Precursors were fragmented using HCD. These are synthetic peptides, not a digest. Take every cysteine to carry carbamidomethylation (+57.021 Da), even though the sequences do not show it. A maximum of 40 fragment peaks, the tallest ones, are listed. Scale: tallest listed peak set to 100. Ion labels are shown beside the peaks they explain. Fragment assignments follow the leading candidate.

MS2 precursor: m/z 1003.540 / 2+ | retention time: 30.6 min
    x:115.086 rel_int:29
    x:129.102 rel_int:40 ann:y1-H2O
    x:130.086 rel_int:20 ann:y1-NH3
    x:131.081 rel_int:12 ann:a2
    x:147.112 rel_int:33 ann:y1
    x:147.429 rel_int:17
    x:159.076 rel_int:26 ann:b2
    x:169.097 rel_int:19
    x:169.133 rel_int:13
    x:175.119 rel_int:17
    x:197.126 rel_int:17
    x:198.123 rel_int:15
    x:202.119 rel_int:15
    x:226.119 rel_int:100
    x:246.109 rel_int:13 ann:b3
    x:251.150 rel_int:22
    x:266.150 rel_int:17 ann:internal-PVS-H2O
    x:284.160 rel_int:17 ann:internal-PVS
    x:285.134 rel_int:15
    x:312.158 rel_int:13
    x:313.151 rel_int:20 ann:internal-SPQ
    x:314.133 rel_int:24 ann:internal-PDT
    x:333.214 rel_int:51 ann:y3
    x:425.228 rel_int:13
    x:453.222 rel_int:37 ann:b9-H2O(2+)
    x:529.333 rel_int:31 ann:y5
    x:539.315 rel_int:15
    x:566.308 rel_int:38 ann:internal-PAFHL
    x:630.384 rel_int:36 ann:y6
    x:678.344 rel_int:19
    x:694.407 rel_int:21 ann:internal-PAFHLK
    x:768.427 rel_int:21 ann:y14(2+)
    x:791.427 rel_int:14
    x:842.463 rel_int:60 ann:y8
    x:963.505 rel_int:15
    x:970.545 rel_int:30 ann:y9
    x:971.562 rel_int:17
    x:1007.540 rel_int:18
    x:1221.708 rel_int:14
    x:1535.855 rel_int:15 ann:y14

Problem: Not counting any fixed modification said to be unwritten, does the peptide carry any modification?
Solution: No, there is none to report.

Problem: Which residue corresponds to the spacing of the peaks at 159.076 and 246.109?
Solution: gap=87.033; residue=serine (S); residue mass=87.032

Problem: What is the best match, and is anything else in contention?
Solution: SASPQPAFHLKPDTPVSVK (prob. 0.99)

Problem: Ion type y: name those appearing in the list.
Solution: y1, y3, y5, y6, y8, y9 and y14.

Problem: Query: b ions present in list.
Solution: b2 and b3.